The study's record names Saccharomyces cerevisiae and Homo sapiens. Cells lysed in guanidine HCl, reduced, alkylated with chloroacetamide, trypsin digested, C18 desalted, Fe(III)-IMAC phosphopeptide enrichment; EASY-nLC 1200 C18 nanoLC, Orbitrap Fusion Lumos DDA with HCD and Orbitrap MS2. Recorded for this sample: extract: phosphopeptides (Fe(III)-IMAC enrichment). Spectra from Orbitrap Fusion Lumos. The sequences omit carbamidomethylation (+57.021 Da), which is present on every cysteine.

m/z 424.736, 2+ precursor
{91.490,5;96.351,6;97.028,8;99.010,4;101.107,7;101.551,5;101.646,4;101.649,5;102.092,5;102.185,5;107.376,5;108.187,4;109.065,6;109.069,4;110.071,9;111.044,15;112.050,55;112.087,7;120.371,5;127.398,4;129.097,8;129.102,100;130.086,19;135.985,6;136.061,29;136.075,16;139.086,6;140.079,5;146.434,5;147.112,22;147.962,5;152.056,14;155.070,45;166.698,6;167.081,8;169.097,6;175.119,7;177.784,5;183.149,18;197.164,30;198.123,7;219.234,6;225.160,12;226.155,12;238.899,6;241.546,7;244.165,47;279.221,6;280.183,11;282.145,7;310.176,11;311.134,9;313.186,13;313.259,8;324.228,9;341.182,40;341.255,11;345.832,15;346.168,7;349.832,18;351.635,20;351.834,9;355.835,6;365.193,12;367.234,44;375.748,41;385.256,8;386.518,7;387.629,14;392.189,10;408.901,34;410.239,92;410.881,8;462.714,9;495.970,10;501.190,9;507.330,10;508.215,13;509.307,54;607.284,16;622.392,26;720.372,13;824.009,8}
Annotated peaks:
mz,ion
147.112,y1 +K
244.165,y2 +P
508.215,y4 +PS[Phospho]
607.284,y5 +V
720.372,y6 +I
341.255,b3 +KIV
129.102,y1-H2O
130.086,y1-NH3
226.155,y2-H2O
313.186,y3-H3PO4
410.239,y4-H3PO4
509.307,y5-H3PO4
622.392,y6-H3PO4
225.160,b2-NH3
324.228,b3-NH3
507.330,b5-H3PO4
101.107,a1
313.259,a3
375.748,parent-H3PO4++
Best candidate: KIVPS[Phospho]PK - confident, 99%
Mods: phosphorylation on S5
Theoretical neutral mass: 847.4569 Da
Matched intensity: 42%
Cleavages seen: 5 of 6
Precursor neutral mass: 847.457 Da
Order not fixed by the main ion series: P4-S5